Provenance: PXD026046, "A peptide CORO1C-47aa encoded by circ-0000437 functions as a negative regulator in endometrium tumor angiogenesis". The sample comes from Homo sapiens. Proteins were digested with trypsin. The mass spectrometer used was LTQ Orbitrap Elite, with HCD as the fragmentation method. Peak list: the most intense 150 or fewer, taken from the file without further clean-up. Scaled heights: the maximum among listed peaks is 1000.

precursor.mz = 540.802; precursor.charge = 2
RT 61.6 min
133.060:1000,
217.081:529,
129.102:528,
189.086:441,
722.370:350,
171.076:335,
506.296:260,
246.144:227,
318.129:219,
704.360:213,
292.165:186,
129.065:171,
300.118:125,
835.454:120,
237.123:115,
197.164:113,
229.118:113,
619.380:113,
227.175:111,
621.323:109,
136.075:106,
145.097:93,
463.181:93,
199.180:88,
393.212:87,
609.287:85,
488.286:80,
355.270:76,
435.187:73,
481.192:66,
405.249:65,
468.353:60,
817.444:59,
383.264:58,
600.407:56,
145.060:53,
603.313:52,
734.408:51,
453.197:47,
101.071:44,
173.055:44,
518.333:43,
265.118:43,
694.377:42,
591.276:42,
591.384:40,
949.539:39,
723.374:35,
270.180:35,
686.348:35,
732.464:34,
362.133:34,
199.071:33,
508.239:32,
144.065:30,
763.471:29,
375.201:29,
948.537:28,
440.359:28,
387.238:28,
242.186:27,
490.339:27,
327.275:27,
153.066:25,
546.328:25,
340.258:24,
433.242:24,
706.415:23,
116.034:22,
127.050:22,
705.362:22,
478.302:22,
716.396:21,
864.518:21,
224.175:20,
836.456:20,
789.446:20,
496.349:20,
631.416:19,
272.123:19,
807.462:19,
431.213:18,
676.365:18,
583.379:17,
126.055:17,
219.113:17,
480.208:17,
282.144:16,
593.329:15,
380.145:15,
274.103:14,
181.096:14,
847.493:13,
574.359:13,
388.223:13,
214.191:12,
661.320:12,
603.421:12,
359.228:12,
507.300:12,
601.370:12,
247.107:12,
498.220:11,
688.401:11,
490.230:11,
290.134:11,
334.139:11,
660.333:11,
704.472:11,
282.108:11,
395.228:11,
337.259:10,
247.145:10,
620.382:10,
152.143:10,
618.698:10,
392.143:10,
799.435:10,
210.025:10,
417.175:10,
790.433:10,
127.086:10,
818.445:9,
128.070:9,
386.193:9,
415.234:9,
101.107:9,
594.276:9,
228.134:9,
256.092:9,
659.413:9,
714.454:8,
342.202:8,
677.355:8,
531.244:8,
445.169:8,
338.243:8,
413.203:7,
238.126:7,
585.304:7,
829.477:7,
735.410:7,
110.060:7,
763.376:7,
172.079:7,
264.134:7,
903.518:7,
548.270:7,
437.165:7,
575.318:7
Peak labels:
immonium K: 101.107
y1-17: 116.034
y1: 133.060
immonium Y: 136.075
a2: 189.086
b2-18: 199.071
int LI-28: 199.180
int KL-28: 214.191
b2: 217.081
int LI: 227.175
y2-18: 228.134
y2-17: 229.118
int TY-28: 237.123
int TY-28 isotope: 238.126
int KL: 242.186
y2: 246.144
int TY-18: 247.107
y2 isotope: 247.145
int TY: 265.118
a3: 290.134
int YK: 292.165
b3-18: 300.118
b3: 318.129
int LIL: 340.258
y3-17: 342.202
int KLI: 355.270
y3: 359.228
int DTY-18: 362.133
int TYK-18: 375.201
int DTY: 380.145
int TYK: 393.212
int YKL: 405.249
a4: 453.197
b4-18: 463.181
int KLIL: 468.353
b4: 481.192
int TYKL: 506.296
int TYKL isotope: 507.300
int DTYK: 508.239
int YKLI: 518.333
y5-17: 583.379
b5-18: 591.276
y5: 600.407
b5: 609.287
a6: 694.377
b6-18: 704.360
b6-18 isotope: 705.362
b6: 722.370
b6 isotope: 723.374
y6: 763.471
a7: 807.462
b7-18: 817.444
b7-18 isotope: 818.445
b7: 835.454
b7 isotope: 836.456
y7-17: 847.493
y7: 864.518
b8: 948.537
Peptide call: TDTYKLILN (99%)
PTMs: none | Calculated mass: 1079.5863 Da | Intensity explained: 65% | Bond coverage: 7 of 8 | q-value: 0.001 | Protein: Immunoglobulin G-binding protein G (spg, P06654) | Residues: 226-234 | Organism: Streptococcus sp. | Neutral mass: 1079.589 Da | Peptide ends: one end was not made by the enzyme | Residues whose order the peaks leave open: T1-D2